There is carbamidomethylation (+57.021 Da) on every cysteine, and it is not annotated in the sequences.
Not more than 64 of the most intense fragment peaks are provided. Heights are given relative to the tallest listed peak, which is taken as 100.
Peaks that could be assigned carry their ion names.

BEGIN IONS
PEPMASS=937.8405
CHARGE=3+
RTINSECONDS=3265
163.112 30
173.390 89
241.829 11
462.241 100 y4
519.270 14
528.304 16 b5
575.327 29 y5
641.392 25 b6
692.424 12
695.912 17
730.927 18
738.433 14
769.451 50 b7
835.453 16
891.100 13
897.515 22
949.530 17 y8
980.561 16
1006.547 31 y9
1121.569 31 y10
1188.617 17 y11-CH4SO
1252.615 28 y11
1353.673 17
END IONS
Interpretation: VVVTEIQPLPALEAVMDGFQVLPM[+15.9949]AK
Chance of being right: 85%
Runners-up: none found
Precursor error: +1.2 ppm | Bond coverage: 9 of 25 | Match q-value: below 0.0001 | Protein's organism: Ferrimicrobium acidiphilum | Stretches of unproven order: V1-E5, P8-V15, F19-V21, P23-K26

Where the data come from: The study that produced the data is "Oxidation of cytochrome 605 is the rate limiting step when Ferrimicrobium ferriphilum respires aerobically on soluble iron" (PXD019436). Species of origin: Ferrimicrobium acidiphilum DSM 19497. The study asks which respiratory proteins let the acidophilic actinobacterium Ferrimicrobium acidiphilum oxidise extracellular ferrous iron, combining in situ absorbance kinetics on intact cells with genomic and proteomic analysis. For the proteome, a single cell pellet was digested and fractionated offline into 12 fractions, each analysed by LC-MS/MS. Sample details: run type: fraction series; strain: DSM 19497; material: cells; fraction: basic reverse phase fraction 06. enzyme=trypsin. Instrument: Orbitrap Fusion (fragmentation by HCD).